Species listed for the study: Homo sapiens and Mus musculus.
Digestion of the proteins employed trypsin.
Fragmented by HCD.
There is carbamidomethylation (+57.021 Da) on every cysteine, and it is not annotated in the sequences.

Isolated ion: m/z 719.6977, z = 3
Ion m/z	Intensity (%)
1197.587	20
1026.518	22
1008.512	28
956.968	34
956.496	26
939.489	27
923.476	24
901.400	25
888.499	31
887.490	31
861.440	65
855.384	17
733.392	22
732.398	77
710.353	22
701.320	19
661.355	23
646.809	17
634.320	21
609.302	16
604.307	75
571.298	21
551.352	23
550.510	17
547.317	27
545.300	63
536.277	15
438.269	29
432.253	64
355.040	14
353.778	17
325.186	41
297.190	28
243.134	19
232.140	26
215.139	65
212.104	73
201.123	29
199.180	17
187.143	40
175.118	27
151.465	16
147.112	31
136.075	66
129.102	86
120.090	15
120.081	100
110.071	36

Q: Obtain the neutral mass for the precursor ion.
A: 2156.071 Da, obtained as 3 × (m/z − 1.00728).

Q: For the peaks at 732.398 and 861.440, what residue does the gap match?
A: The separation is 129.042, consistent with glutamate (E) at residue mass 129.043.

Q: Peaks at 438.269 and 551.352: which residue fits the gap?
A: That is a gap of 113.083, so it matches leucine or isoleucine (L/I) (residue mass 113.084).

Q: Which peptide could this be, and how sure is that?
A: PGGLLLGEEAPDFEANTTIGR
Confidence: almost certain

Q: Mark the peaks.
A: 175.118 y1, 232.140 y2, 547.317 y5, 661.355 y6, 732.398 y7, 861.440 y8, 1008.512 y9, 212.104 b3, 325.186 b4, 438.269 b5, 551.352 b6, 297.190 a4, 120.081 imm F

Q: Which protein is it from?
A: Peroxiredoxin-6 (Prdx6b, Q8BG37, Mus musculus), residues 2 to 22.

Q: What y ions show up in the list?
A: y1, y2, y5, y6, y7, y8 and y9.